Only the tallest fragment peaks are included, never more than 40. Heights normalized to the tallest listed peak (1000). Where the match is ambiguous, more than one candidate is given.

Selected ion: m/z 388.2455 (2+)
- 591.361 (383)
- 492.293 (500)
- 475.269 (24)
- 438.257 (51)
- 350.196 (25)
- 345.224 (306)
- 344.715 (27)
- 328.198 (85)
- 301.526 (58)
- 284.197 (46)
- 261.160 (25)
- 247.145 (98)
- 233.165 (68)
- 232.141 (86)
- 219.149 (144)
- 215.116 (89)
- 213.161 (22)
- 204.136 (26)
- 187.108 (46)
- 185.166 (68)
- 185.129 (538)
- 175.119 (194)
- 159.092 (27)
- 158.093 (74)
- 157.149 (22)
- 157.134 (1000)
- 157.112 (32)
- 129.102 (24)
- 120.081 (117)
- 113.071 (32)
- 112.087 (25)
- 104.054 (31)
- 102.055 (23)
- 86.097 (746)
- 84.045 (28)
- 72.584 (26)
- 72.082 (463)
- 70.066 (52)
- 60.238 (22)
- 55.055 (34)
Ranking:
  ALVFLGR (confidence 0.99)
Modifications: none | Chemical formula: C37H62N10O8 | Precursor error: +1.6 ppm | Cleavages seen: 5 of 6 | Measured neutral mass: 774.476 Da | Order not fixed by the main ion series: A1-L2
Explained peaks: y1 (175.119), y2 (232.141), y3 (345.224), y4 (492.293), y5 (591.361), b2 (185.129), b3 (284.197), y1-NH3 (158.093), y2-NH3 (215.116), y3-NH3 (328.198), y4-NH3 (475.269), a2 (157.134), internal-LV-CO (185.166), internal-LV (213.161), internal-VF-CO (219.149), internal-FL-CO (233.165), internal-VF (247.145), internal-FL (261.160), imm(V) (72.082), imm(L/I) (86.097), imm(R-NH3) (112.087), imm(F) (120.081)

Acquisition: Source species: Streptomyces peucetius subsp. caesius. Biomass lysed in SDS buffer, chloroform-methanol precipitation, RapiGest, DTT/iodoacetamide, trypsin digestion, StageTip C18 desalting; nanoLC (HSS T3 C18) on Q Exactive HF, positive DDA, MaxQuant LFQ. Proteins were cut into peptides with trypsin. Fragmentation: HCD; instrument: Q Exactive HF.